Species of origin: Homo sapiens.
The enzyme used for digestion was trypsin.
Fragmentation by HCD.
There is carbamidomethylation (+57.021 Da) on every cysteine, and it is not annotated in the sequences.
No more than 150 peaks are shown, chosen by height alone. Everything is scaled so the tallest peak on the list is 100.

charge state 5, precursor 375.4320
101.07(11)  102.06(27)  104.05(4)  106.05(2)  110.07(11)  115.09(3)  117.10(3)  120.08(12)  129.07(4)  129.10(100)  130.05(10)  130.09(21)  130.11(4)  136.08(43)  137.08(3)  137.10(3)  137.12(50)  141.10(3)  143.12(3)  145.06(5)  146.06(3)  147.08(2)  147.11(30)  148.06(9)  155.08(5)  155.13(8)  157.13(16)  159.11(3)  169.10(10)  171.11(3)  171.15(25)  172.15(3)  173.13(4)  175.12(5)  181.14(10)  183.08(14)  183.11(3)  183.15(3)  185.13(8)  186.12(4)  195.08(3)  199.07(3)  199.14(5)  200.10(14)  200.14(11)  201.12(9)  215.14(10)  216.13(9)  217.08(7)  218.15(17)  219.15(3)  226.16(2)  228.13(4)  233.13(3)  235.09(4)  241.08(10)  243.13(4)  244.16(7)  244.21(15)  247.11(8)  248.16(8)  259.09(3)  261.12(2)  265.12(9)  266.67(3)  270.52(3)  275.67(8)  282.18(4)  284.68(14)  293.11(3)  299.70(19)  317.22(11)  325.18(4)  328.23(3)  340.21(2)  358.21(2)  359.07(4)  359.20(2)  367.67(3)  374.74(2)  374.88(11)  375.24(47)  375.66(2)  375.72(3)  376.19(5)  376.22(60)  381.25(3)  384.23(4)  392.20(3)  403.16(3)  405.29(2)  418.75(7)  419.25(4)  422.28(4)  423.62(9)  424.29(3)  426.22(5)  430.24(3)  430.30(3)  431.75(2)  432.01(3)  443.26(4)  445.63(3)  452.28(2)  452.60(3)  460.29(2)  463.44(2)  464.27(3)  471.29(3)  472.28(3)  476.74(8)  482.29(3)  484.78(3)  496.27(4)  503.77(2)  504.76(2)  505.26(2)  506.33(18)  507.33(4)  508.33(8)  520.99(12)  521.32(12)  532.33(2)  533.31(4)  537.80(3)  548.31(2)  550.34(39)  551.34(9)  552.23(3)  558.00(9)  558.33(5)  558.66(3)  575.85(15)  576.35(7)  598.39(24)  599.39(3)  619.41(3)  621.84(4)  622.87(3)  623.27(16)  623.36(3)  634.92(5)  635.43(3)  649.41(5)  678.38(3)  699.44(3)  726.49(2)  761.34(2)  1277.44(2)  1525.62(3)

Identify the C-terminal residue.
Lysine (K)

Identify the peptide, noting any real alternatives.
LAQYESKKAKKPALVAK, 0.99

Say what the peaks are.
129.10 is y1-H2O; 136.08 is immonium Y; 147.11 is y1; 102.06 is immonium E; 598.39 is y6; 130.09 is y1-NH3; 299.70 is y6++; 218.15 is y2; 157.13 is a2; 521.32 is y14+++ isotope; 520.99 is y14+++; 101.07 is immonium Q; 317.22 is y3; 200.14 is y2-H2O; 201.12 is y2-NH3; 423.62 is y12+++; 185.13 is b2; 634.92 is y12++; 282.18 is int. PAL; 130.11 is y1-H2O isotope; 430.30 is y4; 599.39 is y6 isotope; 159.11 is y3++; 699.44 is y13++; 381.25 is int. PALV; 137.08 is immonium Y isotope; 328.23 is int. KKA; 219.15 is y2 isotope; 635.43 is y12++ isotope; 678.38 is b12-NH3++; 452.28 is int. PALVA; 726.49 is y7

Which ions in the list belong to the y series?
y1, y2, y3, y4, y6, y7, y12, y13 and y14.

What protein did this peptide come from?
Elongation factor 1-beta (EEF1B2, P24534), residues 123 to 139.

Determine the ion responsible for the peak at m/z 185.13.
m/z 185.13 represents b2, namely the first 2 residues (LA), charge 1+.